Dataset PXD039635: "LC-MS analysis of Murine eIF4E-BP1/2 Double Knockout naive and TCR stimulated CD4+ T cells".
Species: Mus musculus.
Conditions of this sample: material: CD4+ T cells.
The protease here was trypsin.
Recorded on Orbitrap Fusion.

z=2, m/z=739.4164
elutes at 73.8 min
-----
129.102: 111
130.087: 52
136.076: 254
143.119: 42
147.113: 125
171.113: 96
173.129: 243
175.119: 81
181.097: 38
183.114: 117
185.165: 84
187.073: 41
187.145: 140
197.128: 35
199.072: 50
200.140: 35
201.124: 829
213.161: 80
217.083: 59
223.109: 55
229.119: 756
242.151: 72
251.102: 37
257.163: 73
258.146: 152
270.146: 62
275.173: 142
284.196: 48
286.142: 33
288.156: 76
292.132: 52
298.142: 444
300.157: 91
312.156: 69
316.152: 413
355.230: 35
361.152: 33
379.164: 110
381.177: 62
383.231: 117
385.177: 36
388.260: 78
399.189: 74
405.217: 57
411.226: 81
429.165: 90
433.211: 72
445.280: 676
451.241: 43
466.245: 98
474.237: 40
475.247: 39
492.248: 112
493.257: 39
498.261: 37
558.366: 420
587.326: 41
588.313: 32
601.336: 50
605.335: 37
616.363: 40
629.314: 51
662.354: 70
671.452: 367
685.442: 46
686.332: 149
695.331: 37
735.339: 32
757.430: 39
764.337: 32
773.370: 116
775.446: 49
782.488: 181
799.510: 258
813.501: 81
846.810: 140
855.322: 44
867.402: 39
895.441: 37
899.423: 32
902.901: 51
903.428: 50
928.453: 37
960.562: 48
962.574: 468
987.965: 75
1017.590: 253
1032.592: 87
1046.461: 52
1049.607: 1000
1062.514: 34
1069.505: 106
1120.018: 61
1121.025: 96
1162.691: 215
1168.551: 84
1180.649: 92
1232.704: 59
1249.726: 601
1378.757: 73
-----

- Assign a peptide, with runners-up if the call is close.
  VESLSYQLLGLQK
Confidence: 99%
Runners-up: none in contention

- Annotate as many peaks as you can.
  147.113 -> y1, 275.173 -> y2, 388.260 -> y3, 445.280 -> y4, 558.366 -> y5, 671.452 -> y6, 799.510 -> y7, 962.574 -> y8, 1049.607 -> y9, 1162.691 -> y10, 1249.726 -> y11, 1378.757 -> y12, 229.119 -> b2, 316.152 -> b3, 129.102 -> y1-H2O, 130.087 -> y1-NH3, 257.163 -> y2-H2O, 258.146 -> y2-NH3, 782.488 -> y7-NH3, 1232.704 -> y11-NH3, 616.363 -> y11-H2O++, 298.142 -> b3-H2O, 411.226 -> b4-H2O, 498.261 -> b5-H2O, 201.124 -> a2, 288.156 -> a3, 199.072 -> internal ES-H2O, 217.083 -> internal ES, 223.109 -> internal SY-CO, 242.151 -> internal QL, 251.102 -> internal SY, 292.132 -> internal YQ, 361.152 -> internal SYQ-H2O, 379.164 -> internal SYQ, 405.217 -> internal YQL, 492.248 -> internal LSYQ, 136.076 -> imm. Y
Likely interfering peptide: LGEYGFQNAILVR (2+, m/z 740.40): 171.113 -> b2, 175.119 -> y1, 300.157 -> b3, 685.442 -> y6, 813.501 -> y7, 1017.590 -> y9, 1180.649 -> y10